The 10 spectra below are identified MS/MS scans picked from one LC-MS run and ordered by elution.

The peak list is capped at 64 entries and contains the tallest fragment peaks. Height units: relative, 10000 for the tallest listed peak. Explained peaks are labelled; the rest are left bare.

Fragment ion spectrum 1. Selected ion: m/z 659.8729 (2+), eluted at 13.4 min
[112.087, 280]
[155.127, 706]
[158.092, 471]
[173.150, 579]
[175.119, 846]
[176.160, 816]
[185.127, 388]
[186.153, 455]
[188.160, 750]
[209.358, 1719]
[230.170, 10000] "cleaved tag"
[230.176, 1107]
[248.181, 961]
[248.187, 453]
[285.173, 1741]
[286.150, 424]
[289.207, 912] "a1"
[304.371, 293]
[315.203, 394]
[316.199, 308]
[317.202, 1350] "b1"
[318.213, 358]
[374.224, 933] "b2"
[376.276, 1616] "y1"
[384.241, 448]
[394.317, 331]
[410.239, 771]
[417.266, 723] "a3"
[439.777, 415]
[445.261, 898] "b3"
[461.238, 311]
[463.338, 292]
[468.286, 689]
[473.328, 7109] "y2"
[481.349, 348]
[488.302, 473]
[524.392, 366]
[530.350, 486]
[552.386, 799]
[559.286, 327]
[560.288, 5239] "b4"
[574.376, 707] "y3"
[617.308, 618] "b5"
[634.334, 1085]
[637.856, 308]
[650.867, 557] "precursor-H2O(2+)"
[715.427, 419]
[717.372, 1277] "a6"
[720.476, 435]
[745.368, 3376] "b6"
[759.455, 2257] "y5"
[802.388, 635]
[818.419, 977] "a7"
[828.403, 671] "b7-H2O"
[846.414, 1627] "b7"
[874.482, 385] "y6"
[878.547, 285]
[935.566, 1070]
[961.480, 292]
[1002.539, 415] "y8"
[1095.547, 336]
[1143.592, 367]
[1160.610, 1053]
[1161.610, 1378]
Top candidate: (+229.16)-SGADGQTPK(+229.16) (almost certain)
Chemical formula: C50[13C]8H97N13[15N]2O19 | Error: +1.4 ppm | Cleavages seen: 8 of 8 | Organism: Homo sapiens

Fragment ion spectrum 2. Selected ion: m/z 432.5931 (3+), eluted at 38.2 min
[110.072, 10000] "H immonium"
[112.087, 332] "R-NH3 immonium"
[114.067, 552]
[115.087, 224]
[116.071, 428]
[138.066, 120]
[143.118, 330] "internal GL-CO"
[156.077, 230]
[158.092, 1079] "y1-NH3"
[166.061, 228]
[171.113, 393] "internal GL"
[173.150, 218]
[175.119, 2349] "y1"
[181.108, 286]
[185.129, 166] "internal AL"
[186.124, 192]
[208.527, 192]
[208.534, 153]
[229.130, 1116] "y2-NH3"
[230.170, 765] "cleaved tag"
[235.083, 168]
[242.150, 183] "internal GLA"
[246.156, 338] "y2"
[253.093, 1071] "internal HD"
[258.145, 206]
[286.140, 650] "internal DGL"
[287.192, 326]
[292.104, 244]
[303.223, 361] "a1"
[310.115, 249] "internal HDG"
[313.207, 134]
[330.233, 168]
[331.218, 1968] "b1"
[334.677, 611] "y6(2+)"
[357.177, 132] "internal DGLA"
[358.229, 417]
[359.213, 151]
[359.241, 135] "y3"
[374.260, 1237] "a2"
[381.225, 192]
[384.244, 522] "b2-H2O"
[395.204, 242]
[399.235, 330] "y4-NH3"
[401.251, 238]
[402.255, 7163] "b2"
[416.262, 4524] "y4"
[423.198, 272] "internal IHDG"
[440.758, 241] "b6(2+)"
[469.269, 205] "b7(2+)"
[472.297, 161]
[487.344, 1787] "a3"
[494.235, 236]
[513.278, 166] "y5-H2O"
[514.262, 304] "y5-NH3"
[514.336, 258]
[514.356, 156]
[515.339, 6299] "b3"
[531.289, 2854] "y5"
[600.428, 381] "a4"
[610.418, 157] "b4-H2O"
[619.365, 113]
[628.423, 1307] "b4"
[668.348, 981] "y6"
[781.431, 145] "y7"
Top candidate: (+229.16)-TALIHDGLAR (almost certain)
Chemical formula: C54[13C]4H99N16[15N]O16 | Error: +1.1 ppm | Cleavages seen: 9 of 9 | Organism: Homo sapiens

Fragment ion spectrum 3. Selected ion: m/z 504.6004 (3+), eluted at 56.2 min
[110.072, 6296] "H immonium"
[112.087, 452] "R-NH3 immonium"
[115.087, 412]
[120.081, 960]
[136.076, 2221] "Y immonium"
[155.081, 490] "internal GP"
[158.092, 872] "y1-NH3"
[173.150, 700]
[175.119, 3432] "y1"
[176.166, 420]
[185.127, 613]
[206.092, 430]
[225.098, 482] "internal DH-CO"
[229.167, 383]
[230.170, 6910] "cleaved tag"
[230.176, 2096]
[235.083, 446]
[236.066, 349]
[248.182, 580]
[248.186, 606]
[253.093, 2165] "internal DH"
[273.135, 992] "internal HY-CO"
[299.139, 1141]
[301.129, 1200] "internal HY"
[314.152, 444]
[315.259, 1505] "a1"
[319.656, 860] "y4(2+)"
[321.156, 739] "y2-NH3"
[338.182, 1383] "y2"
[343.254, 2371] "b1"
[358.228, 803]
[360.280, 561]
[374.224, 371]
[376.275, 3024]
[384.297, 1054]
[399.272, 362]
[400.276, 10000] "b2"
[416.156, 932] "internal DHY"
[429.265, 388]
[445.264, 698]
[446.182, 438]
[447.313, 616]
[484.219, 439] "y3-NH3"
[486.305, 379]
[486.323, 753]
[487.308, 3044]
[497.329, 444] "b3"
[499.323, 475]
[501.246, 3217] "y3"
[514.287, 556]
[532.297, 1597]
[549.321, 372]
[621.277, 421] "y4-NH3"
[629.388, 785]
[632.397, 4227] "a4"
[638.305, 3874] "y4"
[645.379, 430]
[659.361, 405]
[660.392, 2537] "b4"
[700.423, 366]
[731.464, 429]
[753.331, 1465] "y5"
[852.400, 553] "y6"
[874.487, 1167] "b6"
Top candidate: (+229.16)-LGPYVDHYYR (almost certain)
Chemical formula: C69[13C]4H103N16[15N]O18 | Error: +1.5 ppm | Cleavages seen: 9 of 9 | Organism: Homo sapiens

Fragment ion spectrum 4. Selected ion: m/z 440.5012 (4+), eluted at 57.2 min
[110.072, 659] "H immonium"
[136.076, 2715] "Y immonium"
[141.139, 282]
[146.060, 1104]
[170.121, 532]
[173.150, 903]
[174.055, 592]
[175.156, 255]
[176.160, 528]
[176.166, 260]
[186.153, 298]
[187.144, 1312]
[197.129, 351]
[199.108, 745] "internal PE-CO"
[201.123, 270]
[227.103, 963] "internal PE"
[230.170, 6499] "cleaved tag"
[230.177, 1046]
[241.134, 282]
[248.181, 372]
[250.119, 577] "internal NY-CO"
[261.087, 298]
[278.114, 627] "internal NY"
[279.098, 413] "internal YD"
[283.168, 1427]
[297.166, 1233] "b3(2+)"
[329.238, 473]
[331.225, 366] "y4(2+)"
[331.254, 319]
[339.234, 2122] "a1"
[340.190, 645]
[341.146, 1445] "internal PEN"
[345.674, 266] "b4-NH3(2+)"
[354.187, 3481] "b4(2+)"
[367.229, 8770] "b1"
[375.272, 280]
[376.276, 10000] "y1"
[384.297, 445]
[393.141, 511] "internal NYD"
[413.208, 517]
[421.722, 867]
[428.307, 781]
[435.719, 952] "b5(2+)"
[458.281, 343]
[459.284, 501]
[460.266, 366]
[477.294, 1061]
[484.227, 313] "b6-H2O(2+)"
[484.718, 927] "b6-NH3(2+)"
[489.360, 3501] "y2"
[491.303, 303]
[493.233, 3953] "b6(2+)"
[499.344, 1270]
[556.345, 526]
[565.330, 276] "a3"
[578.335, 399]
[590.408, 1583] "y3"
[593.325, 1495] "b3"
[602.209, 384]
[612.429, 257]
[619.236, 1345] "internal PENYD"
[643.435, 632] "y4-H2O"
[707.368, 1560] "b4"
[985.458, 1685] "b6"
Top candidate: (+229.16)-HPENYDLATLK(+229.16) (almost certain)
Chemical formula: C74[13C]8H129N17[15N]2O23 | Error: +2.2 ppm | Cleavages seen: 9 of 10

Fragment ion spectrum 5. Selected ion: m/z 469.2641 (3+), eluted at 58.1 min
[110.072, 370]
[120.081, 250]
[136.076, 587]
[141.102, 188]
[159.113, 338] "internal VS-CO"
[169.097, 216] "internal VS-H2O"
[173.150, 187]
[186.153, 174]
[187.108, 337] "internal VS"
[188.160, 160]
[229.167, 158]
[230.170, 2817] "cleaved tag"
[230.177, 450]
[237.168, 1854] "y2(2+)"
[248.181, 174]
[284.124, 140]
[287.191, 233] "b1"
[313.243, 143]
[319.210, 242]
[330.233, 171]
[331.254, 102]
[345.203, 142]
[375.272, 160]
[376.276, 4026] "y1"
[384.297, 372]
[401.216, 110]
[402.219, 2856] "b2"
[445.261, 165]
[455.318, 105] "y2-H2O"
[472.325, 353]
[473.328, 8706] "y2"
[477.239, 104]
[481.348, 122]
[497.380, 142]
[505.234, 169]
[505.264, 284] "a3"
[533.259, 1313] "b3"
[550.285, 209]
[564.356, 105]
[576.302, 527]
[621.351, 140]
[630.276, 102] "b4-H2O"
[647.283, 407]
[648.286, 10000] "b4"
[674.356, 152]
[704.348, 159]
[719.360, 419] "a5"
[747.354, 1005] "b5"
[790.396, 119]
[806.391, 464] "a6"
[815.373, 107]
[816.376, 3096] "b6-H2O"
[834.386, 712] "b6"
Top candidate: (+229.16)-GDMDVSVPK(+229.16) (almost certain)
Chemical formula: C55[13C]8H106N12[15N]2O19S | Error: +1.2 ppm | Cleavages seen: 8 of 8 | Organism: Homo sapiens

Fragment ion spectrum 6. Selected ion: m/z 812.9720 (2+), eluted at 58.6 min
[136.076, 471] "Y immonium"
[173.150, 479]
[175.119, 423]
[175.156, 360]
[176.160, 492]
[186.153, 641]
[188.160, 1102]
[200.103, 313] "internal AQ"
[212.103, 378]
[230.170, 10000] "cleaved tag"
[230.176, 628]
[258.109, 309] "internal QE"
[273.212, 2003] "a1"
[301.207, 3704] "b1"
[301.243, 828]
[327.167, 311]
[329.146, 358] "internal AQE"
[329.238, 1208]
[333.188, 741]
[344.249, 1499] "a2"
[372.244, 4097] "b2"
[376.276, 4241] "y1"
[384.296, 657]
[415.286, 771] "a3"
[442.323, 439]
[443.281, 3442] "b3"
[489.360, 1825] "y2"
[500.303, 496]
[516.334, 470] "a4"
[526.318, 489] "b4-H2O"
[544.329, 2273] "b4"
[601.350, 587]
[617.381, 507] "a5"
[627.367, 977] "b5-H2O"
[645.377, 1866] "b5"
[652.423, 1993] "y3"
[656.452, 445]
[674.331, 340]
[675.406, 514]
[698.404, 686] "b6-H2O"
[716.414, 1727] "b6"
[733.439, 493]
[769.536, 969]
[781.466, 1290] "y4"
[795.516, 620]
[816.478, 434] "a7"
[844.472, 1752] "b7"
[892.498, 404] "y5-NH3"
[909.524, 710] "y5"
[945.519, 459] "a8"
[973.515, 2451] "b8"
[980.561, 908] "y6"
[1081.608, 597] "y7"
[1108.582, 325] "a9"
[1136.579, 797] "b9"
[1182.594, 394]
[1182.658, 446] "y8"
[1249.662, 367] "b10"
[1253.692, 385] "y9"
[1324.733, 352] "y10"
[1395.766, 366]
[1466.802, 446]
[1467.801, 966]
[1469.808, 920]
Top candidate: (+229.16)-AAATTAQEYLK(+229.16) (almost certain)
Chemical formula: C67[13C]8H123N15[15N]2O22 | Error: +3.5 ppm | Cleavages seen: 10 of 10 | Organism: Homo sapiens

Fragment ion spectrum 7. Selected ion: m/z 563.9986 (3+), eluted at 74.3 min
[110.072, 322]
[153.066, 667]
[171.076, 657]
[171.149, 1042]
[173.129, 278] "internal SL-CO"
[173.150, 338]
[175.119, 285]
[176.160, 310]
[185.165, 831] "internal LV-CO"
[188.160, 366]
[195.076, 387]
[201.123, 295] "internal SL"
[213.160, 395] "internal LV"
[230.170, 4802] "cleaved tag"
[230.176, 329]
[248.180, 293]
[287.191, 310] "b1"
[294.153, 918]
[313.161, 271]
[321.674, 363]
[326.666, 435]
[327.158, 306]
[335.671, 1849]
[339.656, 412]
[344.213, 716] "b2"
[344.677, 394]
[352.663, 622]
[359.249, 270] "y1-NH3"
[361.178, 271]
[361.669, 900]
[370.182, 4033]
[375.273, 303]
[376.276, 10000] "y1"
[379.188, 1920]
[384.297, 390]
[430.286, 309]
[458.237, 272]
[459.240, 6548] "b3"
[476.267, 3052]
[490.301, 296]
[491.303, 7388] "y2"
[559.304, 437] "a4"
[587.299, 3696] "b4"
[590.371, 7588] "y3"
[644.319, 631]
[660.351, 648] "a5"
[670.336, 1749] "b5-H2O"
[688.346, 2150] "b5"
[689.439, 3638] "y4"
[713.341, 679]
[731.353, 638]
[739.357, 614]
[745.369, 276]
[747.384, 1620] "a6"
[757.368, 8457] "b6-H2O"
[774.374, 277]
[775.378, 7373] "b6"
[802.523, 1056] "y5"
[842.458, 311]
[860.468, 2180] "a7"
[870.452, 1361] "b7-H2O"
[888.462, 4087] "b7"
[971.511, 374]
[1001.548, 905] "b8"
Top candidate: (+229.16)-GGDQTSLLVVDK(+229.16) (almost certain)
Chemical formula: C68[13C]8H130N16[15N]2O24 | Error: +1.5 ppm | Cleavages seen: 11 of 11

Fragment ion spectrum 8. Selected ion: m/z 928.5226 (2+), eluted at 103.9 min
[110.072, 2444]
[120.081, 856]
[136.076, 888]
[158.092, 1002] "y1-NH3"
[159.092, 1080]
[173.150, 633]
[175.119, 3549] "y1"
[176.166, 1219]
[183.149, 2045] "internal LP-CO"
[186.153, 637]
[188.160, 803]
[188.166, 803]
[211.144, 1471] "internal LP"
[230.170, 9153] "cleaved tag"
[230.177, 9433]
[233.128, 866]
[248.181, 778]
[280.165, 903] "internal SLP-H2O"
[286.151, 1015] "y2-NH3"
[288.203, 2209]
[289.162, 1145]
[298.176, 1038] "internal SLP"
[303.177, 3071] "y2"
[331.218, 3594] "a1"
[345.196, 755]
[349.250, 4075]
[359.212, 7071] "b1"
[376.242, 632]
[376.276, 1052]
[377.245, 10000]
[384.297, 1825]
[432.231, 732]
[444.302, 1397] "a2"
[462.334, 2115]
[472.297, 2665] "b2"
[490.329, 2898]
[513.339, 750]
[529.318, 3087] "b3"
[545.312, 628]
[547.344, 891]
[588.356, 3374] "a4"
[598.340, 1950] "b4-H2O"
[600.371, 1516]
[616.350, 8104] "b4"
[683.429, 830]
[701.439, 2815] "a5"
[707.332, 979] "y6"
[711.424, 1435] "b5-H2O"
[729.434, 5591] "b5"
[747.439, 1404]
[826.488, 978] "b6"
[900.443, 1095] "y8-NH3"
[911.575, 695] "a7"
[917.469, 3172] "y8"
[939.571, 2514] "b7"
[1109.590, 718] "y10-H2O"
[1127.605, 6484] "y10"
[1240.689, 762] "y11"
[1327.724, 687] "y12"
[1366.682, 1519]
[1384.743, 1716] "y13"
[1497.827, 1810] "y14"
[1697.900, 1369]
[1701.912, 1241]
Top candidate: (+229.16)-ELGSLPLPLSTSEQR (almost certain)
Chemical formula: C78[13C]4H139N20[15N]O27 | Error: +2.8 ppm | Cleavages seen: 10 of 14 | Organism: Homo sapiens

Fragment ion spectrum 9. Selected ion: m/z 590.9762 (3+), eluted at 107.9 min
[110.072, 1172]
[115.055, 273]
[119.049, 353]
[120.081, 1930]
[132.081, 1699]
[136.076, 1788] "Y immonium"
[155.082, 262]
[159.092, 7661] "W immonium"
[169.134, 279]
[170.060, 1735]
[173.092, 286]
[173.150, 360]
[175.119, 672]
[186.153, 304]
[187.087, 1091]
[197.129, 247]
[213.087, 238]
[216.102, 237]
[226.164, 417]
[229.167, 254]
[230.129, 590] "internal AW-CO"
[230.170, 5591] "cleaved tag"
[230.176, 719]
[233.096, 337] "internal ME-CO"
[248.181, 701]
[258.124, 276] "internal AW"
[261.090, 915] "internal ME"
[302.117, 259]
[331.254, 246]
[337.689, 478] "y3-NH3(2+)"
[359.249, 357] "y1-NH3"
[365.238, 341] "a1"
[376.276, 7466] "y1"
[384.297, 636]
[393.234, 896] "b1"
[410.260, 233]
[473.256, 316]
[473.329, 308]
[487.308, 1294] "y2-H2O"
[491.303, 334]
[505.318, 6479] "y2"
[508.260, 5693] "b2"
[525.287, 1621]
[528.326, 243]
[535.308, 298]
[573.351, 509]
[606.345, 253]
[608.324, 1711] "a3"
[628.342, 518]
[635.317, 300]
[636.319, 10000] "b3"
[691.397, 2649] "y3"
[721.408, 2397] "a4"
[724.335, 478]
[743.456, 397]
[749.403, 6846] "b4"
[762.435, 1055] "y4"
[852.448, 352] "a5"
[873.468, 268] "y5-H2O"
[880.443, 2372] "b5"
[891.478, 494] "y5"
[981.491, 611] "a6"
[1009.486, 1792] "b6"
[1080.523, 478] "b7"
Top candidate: (+229.16)-YDQLMEAWEK(+229.16) (almost certain)
Chemical formula: C75[13C]8H125N15[15N]2O23S | Error: +0.2 ppm | Cleavages seen: 9 of 9

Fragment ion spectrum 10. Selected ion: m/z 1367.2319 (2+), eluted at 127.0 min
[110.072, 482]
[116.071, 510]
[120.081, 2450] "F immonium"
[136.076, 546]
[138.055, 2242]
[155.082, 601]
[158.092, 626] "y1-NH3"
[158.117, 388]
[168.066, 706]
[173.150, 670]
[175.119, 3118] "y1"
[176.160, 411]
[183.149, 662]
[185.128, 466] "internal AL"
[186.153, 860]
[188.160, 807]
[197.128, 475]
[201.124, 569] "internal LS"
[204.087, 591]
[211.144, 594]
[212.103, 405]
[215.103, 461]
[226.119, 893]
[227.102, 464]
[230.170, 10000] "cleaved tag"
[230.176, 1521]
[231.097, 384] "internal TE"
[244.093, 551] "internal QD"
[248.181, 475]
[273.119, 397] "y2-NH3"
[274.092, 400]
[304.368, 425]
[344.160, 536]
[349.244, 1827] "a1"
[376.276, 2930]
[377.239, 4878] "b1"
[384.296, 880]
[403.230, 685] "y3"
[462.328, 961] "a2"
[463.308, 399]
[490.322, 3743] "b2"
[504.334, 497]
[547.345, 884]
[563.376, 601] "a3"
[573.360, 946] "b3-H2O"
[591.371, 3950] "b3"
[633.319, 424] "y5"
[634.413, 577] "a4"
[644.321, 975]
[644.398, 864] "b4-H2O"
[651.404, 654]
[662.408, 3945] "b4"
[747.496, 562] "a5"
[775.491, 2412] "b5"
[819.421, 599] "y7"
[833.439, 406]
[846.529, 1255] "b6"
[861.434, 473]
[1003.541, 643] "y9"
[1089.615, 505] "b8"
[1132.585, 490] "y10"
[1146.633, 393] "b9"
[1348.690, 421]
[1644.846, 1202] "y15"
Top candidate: (+229.16)-FLTALAQDGVINEEALSVTELDR (almost certain)
Chemical formula: C117[13C]4H198N29[15N]O41 | Error: +2.1 ppm | Cleavages seen: 14 of 22 | Organism: Homo sapiens

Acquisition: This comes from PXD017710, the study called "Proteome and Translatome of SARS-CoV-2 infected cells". Sample source (organism): Homo sapiens. Protease for the digest: trypsin. Mass spectrometer: Q Exactive HF. Fragmentation method: HCD.